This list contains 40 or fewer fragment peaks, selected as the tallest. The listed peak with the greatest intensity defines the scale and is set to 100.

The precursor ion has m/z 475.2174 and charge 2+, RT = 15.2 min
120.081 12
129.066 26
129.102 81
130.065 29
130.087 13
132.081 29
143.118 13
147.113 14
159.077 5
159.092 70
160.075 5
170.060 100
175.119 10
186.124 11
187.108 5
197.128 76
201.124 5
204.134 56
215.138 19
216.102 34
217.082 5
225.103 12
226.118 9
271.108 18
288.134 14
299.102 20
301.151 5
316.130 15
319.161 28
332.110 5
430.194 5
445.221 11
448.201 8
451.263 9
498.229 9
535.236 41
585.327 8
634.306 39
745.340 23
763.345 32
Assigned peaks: [(129.102, "y1-H2O"), (130.087, "y1-NH3"), (147.113, "y1"), (159.092, "Imm-W"), (186.124, "y2-H2O"), (187.108, "y2-NH3"), (204.134, "y2"), (288.134, "a2"), (301.151, "y3-H2O"), (316.130, "b2"), (319.161, "y3"), (332.110, "internal-SED"), (430.194, "y4-H2O"), (448.201, "y4"), (535.236, "y5"), (634.306, "y6"), (745.340, "y7-H2O"), (763.345, "y7")]
Proposed sequence: WEVSEDGK
Est. probability: 99%
Modifications: none | Molecular formula: C41H60N10O16 | Backbone bonds with an ion: 7 of 7 | Protein: Dipeptide-binding protein (dppA, P23847) | Observed mass: 948.420 Da | Order not fixed by the main ion series: none

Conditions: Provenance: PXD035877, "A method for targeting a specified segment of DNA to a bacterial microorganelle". Species sampled: Escherichia coli. The sample: strain: JW0336 (Keio collection, lacI deletion); material: affinity-purified Pdu microcompartments; treatment: L-arabinose induction; dose: 0.4% L-arabinose; time: 1 h induction; medium: M9 minimal medium with 0.2% glucose; extract: SDS-PAGE gel band tryptic digest; method: nanoLC C18, solariX XR FT-ICR, HCD MS/MS. Cleaved with trypsin. Spectra were acquired by HCD fragmentation.